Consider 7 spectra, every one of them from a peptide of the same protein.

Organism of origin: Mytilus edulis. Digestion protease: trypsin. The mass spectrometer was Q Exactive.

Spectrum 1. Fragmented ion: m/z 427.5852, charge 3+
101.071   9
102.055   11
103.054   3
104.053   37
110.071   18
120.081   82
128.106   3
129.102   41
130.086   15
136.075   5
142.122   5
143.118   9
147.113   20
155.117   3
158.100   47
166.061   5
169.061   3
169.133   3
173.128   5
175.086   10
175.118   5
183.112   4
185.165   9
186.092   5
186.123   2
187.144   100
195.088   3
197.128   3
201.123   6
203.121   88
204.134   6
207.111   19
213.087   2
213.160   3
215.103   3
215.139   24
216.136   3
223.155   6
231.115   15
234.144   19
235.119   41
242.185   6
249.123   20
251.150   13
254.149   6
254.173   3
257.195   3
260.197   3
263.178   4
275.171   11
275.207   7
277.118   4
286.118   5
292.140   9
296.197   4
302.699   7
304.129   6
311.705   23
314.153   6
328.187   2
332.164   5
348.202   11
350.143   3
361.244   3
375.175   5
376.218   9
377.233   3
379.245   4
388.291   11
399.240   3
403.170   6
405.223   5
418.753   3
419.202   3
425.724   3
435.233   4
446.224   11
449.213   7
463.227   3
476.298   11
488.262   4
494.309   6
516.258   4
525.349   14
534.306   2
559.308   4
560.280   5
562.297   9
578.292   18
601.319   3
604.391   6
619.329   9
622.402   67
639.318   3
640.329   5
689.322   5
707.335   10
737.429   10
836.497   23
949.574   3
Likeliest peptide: MVTIVDPHLKK 0.99
Peak labels:
m/z 203.121: a(2)
m/z 622.402: y(5)
m/z 129.102: y(1)-H2O
m/z 104.053: imm(M)
m/z 311.705: y(5) 2+
m/z 836.497: y(7)
m/z 147.113: y(1)
m/z 110.071: imm(H)
m/z 130.086: y(1)-NH3
m/z 231.115: b(2)
m/z 525.349: y(4)
m/z 476.298: PHLK internal
m/z 348.202: PHL internal
m/z 388.291: y(3)
m/z 737.429: y(6)
m/z 275.207: y(2)
m/z 449.213: VDPH internal
m/z 314.153: b(3)-H2O
m/z 332.164: b(3)
m/z 379.245: HLK internal
m/z 263.178: y(4) 2+
m/z 559.308: b(10)-NH3 2+
m/z 350.143: DPH internal
m/z 949.574: y(8)
m/z 463.227: DPHL internal
m/z 257.195: y(2)-H2O
m/z 418.753: y(7) 2+
m/z 328.187: IVD internal

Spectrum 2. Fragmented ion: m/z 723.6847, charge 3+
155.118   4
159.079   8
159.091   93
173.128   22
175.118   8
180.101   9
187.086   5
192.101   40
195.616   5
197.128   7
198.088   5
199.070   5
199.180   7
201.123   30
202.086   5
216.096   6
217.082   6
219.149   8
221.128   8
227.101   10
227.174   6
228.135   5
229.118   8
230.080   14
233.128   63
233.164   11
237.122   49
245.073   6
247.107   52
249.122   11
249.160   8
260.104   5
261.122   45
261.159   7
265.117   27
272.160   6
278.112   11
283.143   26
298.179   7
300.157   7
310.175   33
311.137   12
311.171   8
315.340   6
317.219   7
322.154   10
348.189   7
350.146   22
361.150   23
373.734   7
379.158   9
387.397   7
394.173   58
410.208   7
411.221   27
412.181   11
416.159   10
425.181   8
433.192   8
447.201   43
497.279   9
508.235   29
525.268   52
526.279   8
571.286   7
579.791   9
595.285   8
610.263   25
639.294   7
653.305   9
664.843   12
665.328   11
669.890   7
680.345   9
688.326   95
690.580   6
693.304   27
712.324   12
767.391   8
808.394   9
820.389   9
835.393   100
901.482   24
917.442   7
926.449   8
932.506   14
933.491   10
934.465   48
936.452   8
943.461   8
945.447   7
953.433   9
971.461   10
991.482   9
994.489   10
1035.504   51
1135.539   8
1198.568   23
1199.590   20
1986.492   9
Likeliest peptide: YTFLPYWYTVFYNTYK 0.99
Peak labels:
m/z 835.393: y(6)
m/z 688.326: y(5)
m/z 159.091: imm(W)
m/z 233.128: PY-CO internal
m/z 394.173: b(3)-H2O
m/z 525.268: b(4)
m/z 247.107: b(2)-H2O
m/z 1035.504: y(8)
m/z 237.122: a(2)
m/z 934.465: y(7)
m/z 261.122: PY internal
m/z 447.201: PYW internal
m/z 310.175: y(2)
m/z 201.123: TV internal
m/z 508.235: y(4)-NH3
m/z 411.221: y(3)
m/z 265.117: b(2)
m/z 283.143: FY-CO internal
m/z 610.263: PYWY internal
m/z 1198.568: y(9)
m/z 361.150: YNT-H2O internal
m/z 350.146: YW internal
m/z 173.128: TV-CO internal
m/z 311.137: FY internal
m/z 249.122: TF internal
m/z 412.181: b(3)
m/z 278.112: YN internal
m/z 233.164: FL-CO internal
m/z 994.489: y(15)-H2O 2+
m/z 971.461: b(7)
m/z 322.154: YW-CO internal
m/z 379.158: YNT internal
m/z 425.181: FYN internal
m/z 943.461: a(7)
m/z 221.128: TF-CO internal
m/z 410.208: VFY internal
m/z 348.189: TVF internal
m/z 261.159: FL internal
m/z 917.442: y(7)-NH3
m/z 216.096: NT internal
m/z 198.088: NT-H2O internal

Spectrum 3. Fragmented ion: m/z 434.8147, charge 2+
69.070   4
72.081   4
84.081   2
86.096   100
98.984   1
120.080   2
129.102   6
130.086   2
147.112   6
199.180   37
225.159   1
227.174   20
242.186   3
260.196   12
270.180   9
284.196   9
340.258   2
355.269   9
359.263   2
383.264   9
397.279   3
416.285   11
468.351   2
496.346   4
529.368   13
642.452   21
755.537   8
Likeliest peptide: ILILGVLK 0.99
Peak labels:
m/z 86.096: imm(L/I)
m/z 199.180: a(2)
m/z 642.452: y(6)
m/z 227.174: b(2)
m/z 529.368: y(5)
m/z 260.196: y(2)
m/z 416.285: y(4)
m/z 284.196: ILG internal
m/z 383.264: ILGV internal
m/z 270.180: LGV internal
m/z 755.537: y(7)
m/z 129.102: y(1)-H2O
m/z 147.112: y(1)
m/z 72.081: imm(V)
m/z 242.186: y(2)-H2O
m/z 397.279: LILG internal
m/z 130.086: y(1)-NH3
m/z 84.081: imm(K-NH3)
m/z 340.258: b(3)
m/z 359.263: y(3)

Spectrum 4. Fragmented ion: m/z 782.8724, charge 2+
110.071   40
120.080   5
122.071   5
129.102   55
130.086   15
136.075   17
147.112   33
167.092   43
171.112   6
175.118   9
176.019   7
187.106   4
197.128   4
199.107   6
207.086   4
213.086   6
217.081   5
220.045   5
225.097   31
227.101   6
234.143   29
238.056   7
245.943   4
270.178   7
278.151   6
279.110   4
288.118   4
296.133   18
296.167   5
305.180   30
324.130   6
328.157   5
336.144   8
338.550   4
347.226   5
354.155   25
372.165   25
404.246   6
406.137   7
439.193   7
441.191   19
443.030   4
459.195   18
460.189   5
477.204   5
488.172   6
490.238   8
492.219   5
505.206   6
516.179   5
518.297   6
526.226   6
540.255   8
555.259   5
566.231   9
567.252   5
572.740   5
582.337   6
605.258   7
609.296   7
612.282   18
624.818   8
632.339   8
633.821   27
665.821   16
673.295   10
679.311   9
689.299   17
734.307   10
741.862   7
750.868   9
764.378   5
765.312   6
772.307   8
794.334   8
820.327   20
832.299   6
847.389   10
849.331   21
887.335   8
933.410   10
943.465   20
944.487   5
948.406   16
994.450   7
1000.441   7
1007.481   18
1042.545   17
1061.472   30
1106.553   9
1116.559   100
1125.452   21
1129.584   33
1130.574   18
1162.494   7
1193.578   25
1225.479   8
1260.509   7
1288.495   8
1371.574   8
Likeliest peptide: FSHSVDM(+15.99)INNVASK 0.99
Peak labels:
m/z 129.102: y(1)-H2O
m/z 110.071: imm(H)
m/z 1129.584: y(11)-CH4SO
m/z 147.112: y(1)
m/z 305.180: y(3)
m/z 234.143: y(2)
m/z 633.821: y(12)-CH4SO 2+
m/z 1193.578: y(11)
m/z 354.155: b(3)-H2O
m/z 372.165: b(3)
m/z 820.327: b(7)
m/z 441.191: b(4)-H2O
m/z 1007.481: y(9)
m/z 459.195: b(4)
m/z 1042.545: y(10)-CH4SO
m/z 665.821: y(12) 2+
m/z 130.086: y(1)-NH3
m/z 933.410: b(8)
m/z 673.295: b(6)
m/z 750.868: precursor-CH4SO 2+
m/z 1106.553: y(10)
m/z 632.339: y(6)
m/z 540.255: b(5)-H2O
m/z 439.193: HSVD internal
m/z 518.297: y(5)
m/z 404.246: y(4)
m/z 120.080: imm(F)
m/z 572.740: b(10)-NH3 2+
m/z 328.157: NNV internal

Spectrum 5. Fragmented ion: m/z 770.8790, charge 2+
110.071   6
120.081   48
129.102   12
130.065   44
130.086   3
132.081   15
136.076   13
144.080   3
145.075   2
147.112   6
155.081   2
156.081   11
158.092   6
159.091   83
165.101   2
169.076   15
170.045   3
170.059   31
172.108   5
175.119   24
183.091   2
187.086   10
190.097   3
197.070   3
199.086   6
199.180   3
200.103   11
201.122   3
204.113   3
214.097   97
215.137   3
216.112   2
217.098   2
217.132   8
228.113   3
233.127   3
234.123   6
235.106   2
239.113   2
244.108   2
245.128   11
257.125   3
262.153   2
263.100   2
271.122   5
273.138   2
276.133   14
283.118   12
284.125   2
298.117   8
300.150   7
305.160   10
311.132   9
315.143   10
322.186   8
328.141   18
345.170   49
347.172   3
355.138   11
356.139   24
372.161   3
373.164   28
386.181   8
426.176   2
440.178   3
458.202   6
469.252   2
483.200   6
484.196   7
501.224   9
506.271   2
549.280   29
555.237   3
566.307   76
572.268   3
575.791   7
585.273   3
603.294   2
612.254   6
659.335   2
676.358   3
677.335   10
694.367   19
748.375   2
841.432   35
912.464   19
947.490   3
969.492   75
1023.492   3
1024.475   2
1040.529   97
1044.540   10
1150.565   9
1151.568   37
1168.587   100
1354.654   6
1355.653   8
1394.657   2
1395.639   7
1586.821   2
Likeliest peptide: WWQAGAFQPFFR 0.99
Peak labels:
m/z 1168.587: y(10)
m/z 1040.529: y(9)
m/z 159.091: imm(W)
m/z 566.307: y(4)
m/z 969.492: y(8)
m/z 345.170: a(2)
m/z 120.081: imm(F)
m/z 1151.568: y(10)-NH3
m/z 841.432: y(6)
m/z 549.280: y(4)-NH3
m/z 373.164: b(2)
m/z 175.119: y(1)
m/z 694.367: y(5)
m/z 912.464: y(7)
m/z 276.133: FQ internal
m/z 245.128: PF internal
m/z 200.103: QA internal
m/z 315.143: WQ internal
m/z 677.335: y(5)-NH3
m/z 305.160: y(2)-NH3
m/z 501.224: b(3)
m/z 217.132: PF-CO internal
m/z 386.181: WQA internal
m/z 1355.653: y(11) iso1
m/z 322.186: y(2)
m/z 484.196: b(3)-NH3
m/z 1354.654: y(11)
m/z 612.254: b(5)-NH3
m/z 158.092: y(1)-NH3
m/z 172.108: QA-CO internal
m/z 257.125: QAG internal
m/z 347.172: AFQ internal
m/z 1023.492: y(9)-NH3
m/z 555.237: b(4)-NH3
m/z 469.252: y(3)

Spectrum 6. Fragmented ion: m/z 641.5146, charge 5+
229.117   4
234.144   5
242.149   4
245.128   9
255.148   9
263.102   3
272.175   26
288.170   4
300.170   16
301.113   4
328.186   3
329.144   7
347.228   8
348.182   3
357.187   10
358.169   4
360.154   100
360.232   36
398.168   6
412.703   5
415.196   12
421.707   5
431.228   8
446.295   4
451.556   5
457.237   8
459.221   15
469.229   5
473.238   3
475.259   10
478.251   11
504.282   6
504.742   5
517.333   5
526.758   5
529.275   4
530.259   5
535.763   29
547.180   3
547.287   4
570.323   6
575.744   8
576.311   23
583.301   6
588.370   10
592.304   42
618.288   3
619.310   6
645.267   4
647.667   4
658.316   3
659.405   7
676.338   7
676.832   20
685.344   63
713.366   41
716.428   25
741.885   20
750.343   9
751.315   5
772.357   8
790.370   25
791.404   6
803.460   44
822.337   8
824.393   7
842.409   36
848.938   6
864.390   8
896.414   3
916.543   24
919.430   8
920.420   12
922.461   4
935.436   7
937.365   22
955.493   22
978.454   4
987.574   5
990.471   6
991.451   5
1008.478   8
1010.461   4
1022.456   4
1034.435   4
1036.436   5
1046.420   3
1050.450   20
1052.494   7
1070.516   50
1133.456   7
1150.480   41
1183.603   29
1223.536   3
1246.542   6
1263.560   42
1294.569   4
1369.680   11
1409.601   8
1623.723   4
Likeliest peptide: NVDANMDKFDIPFDVIWLDIEHTDGKR 0.99
Peak labels:
m/z 360.154: PFD internal
m/z 685.344: y(11) 2+
m/z 1070.516: y(9)
m/z 1263.560: b(11)
m/z 592.304: y(10) 2+
m/z 1150.480: b(10)
m/z 713.366: y(6)
m/z 842.409: y(7)
m/z 360.232: y(3)
m/z 535.763: y(9) 2+
m/z 1183.603: y(10)
m/z 272.175: IW-CO internal
m/z 576.311: y(5)
m/z 955.493: y(8)
m/z 676.832: y(11)-NH3 2+
m/z 741.885: y(12) 2+
m/z 300.170: IW internal
m/z 459.221: PFDV internal
m/z 415.196: WLD internal
m/z 478.251: y(8) 2+
m/z 1369.680: y(11)
m/z 475.259: y(4)
m/z 357.187: y(6) 2+
m/z 245.128: PF internal
m/z 575.744: b(10) 2+
m/z 457.237: y(11) 3+
m/z 824.393: y(7)-H2O
m/z 676.338: y(11)-H2O 2+
m/z 1133.456: b(10)-NH3
m/z 329.144: b(3)
m/z 1246.542: b(11)-NH3
m/z 848.938: y(14) 2+
m/z 583.301: y(10)-H2O 2+
m/z 504.282: KFDI internal
m/z 526.758: y(9)-H2O 2+
m/z 421.707: y(7) 2+
m/z 412.703: y(7)-H2O 2+
m/z 922.461: y(15) 2+
m/z 647.667: y(16) 3+
m/z 301.113: DAN internal
m/z 229.117: DI internal
m/z 645.267: b(6)
m/z 348.182: y(6)-H2O 2+
m/z 328.186: DVI internal
m/z 263.102: FD internal
m/z 473.238: FDIP internal
Likely also present: QLSFAENFALSGAAAVISK [z=3] - y(2) 234.144, b(2) 242.149, y(3) 347.228, y(4) 446.295, y(5) 517.333, b(5) 547.287, y(6) 588.370, y(7) 659.405, y(8) 716.428, b(7) 790.370, y(9) 803.460, y(10) 916.543, y(11) 987.574, b(9) 1008.478

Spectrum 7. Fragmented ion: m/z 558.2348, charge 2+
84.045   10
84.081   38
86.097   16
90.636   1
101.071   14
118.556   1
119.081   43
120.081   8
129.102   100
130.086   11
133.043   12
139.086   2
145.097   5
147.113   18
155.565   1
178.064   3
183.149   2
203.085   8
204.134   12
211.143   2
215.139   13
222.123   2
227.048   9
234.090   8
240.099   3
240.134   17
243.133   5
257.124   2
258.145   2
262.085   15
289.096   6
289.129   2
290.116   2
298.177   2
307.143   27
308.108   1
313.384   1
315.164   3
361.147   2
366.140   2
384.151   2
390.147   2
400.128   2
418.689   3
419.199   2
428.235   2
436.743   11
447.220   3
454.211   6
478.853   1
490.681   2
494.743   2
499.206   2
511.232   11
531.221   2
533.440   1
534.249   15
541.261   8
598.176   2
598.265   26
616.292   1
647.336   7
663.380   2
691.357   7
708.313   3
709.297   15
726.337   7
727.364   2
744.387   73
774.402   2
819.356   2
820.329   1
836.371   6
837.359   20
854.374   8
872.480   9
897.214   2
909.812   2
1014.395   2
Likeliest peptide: TC(+57.02)QQSGFC(+57.02)K 0.99
Peak labels:
m/z 129.102: y(1)-H2O
m/z 84.081: imm(K-NH3)
m/z 307.143: y(2)
m/z 598.265: y(5)
m/z 837.359: y(7)-NH3
m/z 147.113: y(1)
m/z 709.297: y(6)-NH3
m/z 262.085: b(2)
m/z 101.071: imm(Q)
m/z 133.043: imm(C(cam))
m/z 511.232: y(4)
m/z 130.086: y(1)-NH3
m/z 84.045: imm(Q-NH3)
m/z 120.081: imm(F)
m/z 234.090: a(2)
m/z 854.374: y(7)
m/z 836.371: y(7)-H2O
m/z 454.211: y(3)
m/z 708.313: y(6)-H2O
m/z 418.689: y(7)-H2O 2+
m/z 290.116: y(2)-NH3
m/z 390.147: b(3)

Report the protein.
Glucosidase II subunit alpha (MEDL_10364, A0A8S3QER1).

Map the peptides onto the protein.
TCQQSGFCK (33-41), NVDANMDKFDIPFDVIWLDIEHTDGKR (382-408), FSHSVDMINNVASK (417-430), MVTIVDPHLKK (434-444), WWQAGAFQPFFR (634-645), YTFLPYWYTVFYNTYK (676-691), ILILGVLK (851-858).

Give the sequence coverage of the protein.
Coverage by residue: 97 of 903 (11%).